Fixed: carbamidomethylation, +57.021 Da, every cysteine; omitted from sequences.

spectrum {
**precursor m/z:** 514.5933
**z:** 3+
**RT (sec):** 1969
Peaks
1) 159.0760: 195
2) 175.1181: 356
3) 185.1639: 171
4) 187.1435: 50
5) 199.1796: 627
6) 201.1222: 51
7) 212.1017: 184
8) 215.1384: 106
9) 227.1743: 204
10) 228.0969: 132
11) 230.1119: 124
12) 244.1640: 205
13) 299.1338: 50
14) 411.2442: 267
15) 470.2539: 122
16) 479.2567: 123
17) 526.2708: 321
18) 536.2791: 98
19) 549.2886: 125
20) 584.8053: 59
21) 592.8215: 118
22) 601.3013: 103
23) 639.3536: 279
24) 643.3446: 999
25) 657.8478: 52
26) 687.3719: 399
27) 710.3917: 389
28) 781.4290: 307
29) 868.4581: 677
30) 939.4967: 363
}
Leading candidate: GASSAASAASAAIDHVR, 0.99
PTMs: none | Calculated mass: 1540.7594 Da | Error: -0.8 ppm | Intensity explained: 52% | Backbone bonds with an ion: 10 of 16 | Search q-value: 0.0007 | Measured neutral mass: 1540.758 Da
Fragment ions: {"int AS": 159.0760, "y1": 175.1181, "int SAA-H2O": 212.1017, "int SAA": 230.1119, "y3": 411.2442, "y9++": 470.2539, "y4": 526.2708, "y11++": 549.2886, "y12++": 584.8053, "y5": 639.3536, "y6": 710.3917, "y7": 781.4290, "y8": 868.4581, "y9": 939.4967}

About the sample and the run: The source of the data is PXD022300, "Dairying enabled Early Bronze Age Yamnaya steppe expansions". The sample: organism: Homo sapiens; material: dental calculus (ancient). Protease for the digest: trypsin. Acquired on Q Exactive HF.